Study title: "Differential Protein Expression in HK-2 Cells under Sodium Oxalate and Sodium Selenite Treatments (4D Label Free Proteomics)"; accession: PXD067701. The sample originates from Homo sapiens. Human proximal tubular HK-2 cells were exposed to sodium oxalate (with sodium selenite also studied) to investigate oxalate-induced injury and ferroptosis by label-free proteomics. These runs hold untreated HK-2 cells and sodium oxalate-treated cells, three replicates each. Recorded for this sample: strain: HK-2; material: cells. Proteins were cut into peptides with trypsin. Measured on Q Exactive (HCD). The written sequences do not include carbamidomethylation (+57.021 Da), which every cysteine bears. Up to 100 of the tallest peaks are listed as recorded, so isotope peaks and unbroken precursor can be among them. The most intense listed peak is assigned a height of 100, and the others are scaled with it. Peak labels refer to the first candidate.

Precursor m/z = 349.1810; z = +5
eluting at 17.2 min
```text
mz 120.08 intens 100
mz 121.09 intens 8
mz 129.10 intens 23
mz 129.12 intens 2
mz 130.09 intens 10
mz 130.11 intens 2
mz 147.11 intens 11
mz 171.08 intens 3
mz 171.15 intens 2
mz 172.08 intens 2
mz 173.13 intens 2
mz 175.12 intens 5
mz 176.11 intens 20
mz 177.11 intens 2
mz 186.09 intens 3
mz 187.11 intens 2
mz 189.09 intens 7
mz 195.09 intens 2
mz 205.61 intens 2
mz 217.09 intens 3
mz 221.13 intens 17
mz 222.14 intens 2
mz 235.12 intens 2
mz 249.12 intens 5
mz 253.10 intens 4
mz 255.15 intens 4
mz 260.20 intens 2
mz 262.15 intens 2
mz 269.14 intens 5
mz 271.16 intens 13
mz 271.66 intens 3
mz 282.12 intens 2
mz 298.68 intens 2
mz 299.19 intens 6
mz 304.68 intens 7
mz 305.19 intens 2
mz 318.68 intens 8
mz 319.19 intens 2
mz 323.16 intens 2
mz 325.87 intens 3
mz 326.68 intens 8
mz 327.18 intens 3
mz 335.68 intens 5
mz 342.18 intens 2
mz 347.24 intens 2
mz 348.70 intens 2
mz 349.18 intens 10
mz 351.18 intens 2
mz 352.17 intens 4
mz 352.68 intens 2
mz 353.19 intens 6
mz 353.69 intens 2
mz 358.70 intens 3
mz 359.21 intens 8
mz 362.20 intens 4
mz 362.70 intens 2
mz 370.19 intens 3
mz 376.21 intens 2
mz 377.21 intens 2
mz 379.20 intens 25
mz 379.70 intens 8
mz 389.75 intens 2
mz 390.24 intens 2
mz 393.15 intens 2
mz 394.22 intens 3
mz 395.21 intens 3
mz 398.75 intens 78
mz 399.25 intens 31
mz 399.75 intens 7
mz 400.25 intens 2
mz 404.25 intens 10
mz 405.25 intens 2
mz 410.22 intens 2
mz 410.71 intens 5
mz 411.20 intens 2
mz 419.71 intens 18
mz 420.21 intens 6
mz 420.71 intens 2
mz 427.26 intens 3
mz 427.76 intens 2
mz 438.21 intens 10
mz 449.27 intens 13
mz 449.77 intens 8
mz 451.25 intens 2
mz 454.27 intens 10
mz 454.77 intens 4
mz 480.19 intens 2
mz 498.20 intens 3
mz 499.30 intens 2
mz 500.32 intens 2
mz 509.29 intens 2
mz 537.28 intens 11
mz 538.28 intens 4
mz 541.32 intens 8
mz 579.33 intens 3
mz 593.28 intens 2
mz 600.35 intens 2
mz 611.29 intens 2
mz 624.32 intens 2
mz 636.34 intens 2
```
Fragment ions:
- 147.11: y1
- 260.20: y2
- 347.24: y3
- 404.25: y4
- 541.32: y5
- 271.16: y5++
- 335.68: y6++
- 379.20: y7++
- 438.21: b4
- 537.28: b5
- 269.14: b5++
- 318.68: b6++
- 362.20: b7++
- 419.71: b8++
- 129.10: y1-H2O
- 130.09: y1-NH3
- 262.15: y5-H2O++
- 326.68: y6-H2O++
- 370.19: y7-H2O++
- 353.19: b7-H2O++
- 410.71: b8-H2O++
- 411.20: b8-NH3++
- 410.22: a4
- 509.29: a5
- 187.11: VS internal
- 195.09: HG internal
- 253.10: DH internal
- 282.12: HGS internal
- 120.08: imm(F)
- 121.09: imm(F) iso1
- 130.11: y1-H2O iso1
- 271.66: y5++ iso1
- 327.18: y6-H2O++ iso1
- 362.70: b7++ iso1
- 379.70: y7++ iso1
- 420.21: b8++ iso1
- 420.71: b8++ iso2
- 538.28: b5 iso1
Interpretation: GKDHVVSDFSEHGSLK 99%
Chemical formula: C75H116N22O26 | Calculated monoisotopic mass: 1740.8431 Da | Explained intensity: 51% | Bond coverage: 12 of 15 | Source protein: Delta-1-pyrroline-5-carboxylate synthase (ALDH18A1, P54886) | Organism: Homo sapiens | Observed mass: 1740.869 Da | Residues the ladder does not order: G1-H4